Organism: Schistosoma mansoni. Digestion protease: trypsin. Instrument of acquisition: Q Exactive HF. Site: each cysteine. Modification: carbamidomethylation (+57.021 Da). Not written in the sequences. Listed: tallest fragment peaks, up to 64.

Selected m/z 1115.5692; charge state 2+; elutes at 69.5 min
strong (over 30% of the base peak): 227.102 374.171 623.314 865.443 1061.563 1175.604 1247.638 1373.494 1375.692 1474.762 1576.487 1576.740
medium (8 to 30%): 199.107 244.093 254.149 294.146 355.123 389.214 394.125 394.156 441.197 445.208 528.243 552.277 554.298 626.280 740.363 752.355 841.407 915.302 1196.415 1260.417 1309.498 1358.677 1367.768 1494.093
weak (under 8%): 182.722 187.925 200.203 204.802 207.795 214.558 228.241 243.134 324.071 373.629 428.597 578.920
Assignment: GTLEDQIVQANPVLEAYGNAK
Confidence in the match: 90%
Competing matches: none
Calculated mass: 2229.1277 Da
Error: -1.7 ppm
Matched intensity: 29%
Measured neutral mass: 2229.124 Da
Annotated peaks:
  389.214 y4
  552.277 y5
  623.314 y6
  752.355 y7
  865.443 y8
  1061.563 y10
  1175.604 y11
  254.149 b3-H2O
  626.280 b6-H2O